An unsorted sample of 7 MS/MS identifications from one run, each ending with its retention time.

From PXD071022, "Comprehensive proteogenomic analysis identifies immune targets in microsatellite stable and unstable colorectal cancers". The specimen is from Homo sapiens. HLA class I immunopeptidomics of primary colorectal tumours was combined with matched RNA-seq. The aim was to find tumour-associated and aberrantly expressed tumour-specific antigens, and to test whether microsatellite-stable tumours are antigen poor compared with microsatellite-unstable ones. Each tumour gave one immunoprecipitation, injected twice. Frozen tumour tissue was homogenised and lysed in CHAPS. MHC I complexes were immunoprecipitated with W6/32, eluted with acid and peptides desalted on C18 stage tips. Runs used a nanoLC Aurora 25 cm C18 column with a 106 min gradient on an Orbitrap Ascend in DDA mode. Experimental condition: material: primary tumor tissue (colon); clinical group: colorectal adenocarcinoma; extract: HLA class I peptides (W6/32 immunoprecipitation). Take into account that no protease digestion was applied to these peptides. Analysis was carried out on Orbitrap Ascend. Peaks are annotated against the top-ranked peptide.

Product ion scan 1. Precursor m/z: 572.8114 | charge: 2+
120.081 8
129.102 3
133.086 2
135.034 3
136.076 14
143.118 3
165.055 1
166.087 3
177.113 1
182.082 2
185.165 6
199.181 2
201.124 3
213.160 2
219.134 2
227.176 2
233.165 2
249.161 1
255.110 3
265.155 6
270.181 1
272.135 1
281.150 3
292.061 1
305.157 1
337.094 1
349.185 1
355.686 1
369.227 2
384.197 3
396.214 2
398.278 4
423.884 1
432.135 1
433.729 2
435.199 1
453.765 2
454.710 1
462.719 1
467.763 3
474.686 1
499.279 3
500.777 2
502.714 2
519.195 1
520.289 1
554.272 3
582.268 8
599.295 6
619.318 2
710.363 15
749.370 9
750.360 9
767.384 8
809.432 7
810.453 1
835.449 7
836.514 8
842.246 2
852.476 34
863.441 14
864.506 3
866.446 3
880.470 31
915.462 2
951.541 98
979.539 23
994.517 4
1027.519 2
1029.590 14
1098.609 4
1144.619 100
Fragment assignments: y(1) (166.09), y(2) (265.16), y(8) (1029.59), b(2) (272.14), b(3) (435.20), b(4) (582.27), b(5) (710.36), b(5)++ (355.69), b(6) (767.38), b(6)++ (384.20), b(7) (880.47), b(8) (979.54), b(2)-NH3 (255.11), b(6)-H2O (749.37), b(6)-NH3 (750.36), b(7)-NH3 (863.44), a(4) (554.27), a(7) (852.48), a(8) (951.54), p (1144.62), GLV internal (270.18), KGLV internal (398.28), imm(F) (120.08), imm(Y) (136.08)
Putative peptide: DRYFKGLVF - near certain
tR = 92.2 min

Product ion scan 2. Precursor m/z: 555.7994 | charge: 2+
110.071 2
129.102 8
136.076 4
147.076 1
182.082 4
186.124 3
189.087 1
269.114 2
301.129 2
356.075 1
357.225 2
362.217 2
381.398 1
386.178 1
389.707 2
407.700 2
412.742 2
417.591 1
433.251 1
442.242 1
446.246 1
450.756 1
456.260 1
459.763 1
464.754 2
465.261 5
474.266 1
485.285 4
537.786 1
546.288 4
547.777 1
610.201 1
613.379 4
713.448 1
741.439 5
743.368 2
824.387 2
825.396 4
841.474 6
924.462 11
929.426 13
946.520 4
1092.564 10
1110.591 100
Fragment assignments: y(1) (182.08), y(2) (269.11), b(3) (357.23), b(4) (485.29), b(5) (613.38), b(6) (741.44), b(8)++ (465.26), b(6)-H2O++ (362.22), b(7)-H2O++ (412.74), b(8)-H2O++ (456.26), p (1110.59), imm(Y) (136.08)
Putative peptide: RSLQKQTSY - near certain
tR = 18.0 min

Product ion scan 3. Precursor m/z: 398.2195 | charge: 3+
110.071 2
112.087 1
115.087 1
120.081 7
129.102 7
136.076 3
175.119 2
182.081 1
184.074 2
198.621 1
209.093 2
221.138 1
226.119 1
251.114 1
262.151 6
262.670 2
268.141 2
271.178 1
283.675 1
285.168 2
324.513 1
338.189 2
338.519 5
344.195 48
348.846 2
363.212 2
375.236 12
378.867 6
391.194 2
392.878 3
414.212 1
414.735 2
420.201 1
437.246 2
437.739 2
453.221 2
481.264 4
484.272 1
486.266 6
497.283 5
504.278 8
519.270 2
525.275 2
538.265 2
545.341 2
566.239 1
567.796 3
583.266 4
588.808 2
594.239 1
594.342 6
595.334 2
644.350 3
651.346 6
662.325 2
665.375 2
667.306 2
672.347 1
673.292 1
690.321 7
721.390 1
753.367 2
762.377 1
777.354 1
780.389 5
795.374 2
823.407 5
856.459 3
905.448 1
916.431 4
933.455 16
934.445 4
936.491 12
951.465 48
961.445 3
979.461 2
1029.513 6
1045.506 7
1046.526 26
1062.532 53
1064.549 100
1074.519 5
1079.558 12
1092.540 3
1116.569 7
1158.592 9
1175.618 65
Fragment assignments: y(3) (375.24), y(4) (504.28), y(5) (651.35), y(6) (780.39), y(7) (936.49), y(8) (1064.55), b(7) (905.45), y(2)-NH3 (271.18), y(4)-H2O (486.27), y(6)-H2O (762.38), b(2)-H2O++ (120.08), b(3)-NH3++ (198.62), b(4)-NH3 (525.28), b(5)-NH3 (672.35), QRE internal (414.21), imm(R-NH3) (112.09)
Putative peptide: KQREFESRL - near certain
tR = 31.3 min

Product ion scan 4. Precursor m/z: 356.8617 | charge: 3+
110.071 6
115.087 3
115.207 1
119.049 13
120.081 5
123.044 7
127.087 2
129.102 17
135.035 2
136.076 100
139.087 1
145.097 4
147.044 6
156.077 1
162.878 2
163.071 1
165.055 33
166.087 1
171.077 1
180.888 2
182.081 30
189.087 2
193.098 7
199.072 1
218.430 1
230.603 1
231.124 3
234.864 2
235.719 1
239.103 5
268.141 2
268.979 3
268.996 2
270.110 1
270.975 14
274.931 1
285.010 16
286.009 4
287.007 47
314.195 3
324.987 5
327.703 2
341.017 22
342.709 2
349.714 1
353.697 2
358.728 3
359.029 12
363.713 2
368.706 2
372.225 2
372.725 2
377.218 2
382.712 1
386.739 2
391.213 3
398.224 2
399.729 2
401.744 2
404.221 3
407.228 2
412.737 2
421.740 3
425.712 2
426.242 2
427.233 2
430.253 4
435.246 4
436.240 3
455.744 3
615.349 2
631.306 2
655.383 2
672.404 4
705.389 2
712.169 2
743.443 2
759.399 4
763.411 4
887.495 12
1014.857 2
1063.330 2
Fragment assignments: y(1) (182.08), y(2) (239.10), b(2)++ (129.10), b(6) (672.40), b(7) (743.44), b(7)++ (372.23), b(9) (887.50), b(6)-NH3 (655.38), b(6)-H2O++ (327.70), b(7)-NH3++ (363.71), b(8)-NH3++ (407.23), b(9)-H2O++ (435.25), imm(Y) (136.08)
Putative peptide: KKKDTAASGY - very likely
tR = 9.6 min

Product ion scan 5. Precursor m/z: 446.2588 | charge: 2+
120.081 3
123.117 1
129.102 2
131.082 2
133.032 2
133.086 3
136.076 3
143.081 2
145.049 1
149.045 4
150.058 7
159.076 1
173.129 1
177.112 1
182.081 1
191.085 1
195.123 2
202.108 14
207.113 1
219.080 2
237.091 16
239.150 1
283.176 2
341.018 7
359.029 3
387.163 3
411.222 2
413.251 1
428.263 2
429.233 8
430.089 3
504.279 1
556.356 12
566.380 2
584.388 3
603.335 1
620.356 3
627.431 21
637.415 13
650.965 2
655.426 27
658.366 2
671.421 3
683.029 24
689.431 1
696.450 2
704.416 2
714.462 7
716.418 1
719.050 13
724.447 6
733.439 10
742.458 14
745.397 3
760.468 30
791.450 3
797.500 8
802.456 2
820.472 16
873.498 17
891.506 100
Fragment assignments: y(1) (150.06), y(2) (237.09), y(5) (620.36), y(6) (733.44), y(7) (820.47), b(2) (159.08), b(4) (428.26), b(5) (556.36), b(6) (655.43), b(7) (742.46), y(2)-H2O (219.08), y(5)-NH3 (603.34), y(6)-NH3 (716.42), y(7)-H2O (802.46), b(6)-H2O (637.42), b(7)-H2O (724.45), a(2) (131.08), a(6) (627.43), a(7) (714.46), p (891.51)
Putative peptide: ASLRKVSM - near certain
tR = 32.7 min

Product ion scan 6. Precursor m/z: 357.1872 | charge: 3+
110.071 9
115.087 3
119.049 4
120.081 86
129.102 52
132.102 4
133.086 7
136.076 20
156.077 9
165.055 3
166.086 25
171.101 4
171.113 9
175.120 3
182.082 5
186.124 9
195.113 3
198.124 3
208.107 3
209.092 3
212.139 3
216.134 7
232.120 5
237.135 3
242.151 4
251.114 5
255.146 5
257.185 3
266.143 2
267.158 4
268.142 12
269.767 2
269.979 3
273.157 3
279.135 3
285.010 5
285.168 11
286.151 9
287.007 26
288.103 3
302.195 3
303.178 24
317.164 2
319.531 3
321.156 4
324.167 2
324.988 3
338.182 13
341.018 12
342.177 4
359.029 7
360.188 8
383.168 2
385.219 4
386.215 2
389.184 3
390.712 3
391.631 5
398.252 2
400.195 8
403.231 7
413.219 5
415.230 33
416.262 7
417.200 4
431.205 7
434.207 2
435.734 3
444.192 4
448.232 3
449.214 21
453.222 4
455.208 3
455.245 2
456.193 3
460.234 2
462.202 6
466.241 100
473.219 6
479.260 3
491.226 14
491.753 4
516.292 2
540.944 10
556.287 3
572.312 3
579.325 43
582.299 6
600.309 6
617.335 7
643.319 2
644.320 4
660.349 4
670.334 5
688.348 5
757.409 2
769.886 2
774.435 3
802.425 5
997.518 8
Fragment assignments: y(1) (182.08), y(2) (338.18), y(3) (466.24), y(4) (579.33), b(2) (186.12), b(3) (273.16), b(4) (360.19), b(5) (491.23), y(2)-NH3 (321.16), y(3)-H2O (448.23), y(3)-NH3 (449.21), y(7)-NH3++ (434.21), b(3)-H2O (255.15), b(4)-H2O (342.18), b(5)-H2O (473.22), b(8)-H2O++ (435.73), IQR internal (398.25), imm(Y) (136.08)
Putative peptide: GKSSMIQRY - near certain
tR = 31.0 min

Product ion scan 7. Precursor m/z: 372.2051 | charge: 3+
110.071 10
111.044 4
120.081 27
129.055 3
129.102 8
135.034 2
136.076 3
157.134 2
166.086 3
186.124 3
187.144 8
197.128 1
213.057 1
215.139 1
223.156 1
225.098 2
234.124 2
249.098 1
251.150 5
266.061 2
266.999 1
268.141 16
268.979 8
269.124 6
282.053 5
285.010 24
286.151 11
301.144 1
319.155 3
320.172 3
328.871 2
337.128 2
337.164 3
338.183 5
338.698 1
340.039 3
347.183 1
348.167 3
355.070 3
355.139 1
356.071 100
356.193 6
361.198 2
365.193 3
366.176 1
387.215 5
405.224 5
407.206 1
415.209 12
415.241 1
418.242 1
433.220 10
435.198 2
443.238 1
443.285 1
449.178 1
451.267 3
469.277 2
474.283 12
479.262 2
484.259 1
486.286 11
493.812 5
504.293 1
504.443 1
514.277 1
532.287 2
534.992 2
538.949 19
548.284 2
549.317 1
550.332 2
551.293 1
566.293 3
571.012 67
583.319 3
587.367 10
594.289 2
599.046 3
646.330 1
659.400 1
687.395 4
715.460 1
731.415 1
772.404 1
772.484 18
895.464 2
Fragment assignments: y(3) (356.19), y(4) (469.28), y(5) (583.32), b(2) (286.15), b(3) (433.22), b(4) (532.29), b(5) (646.33), y(3)-H2O (338.18), y(4)-H2O (451.27), y(5)-NH3 (566.29), b(2)-H2O (268.14), b(2)-NH3 (269.12), b(3)-H2O (415.21), b(4)-H2O (514.28), a(3) (405.22), a(4) (504.29), NLH internal (365.19), imm(H) (110.07), imm(F) (120.08)
Putative peptide: ERFVNLHSL - near certain
Another precursor seems to contribute: KTLGKLWRL (3+, m/z 372.24): y(3) (474.28), y(4) (587.37), y(5) (715.46), y(6) (772.48)
tR = 67.5 min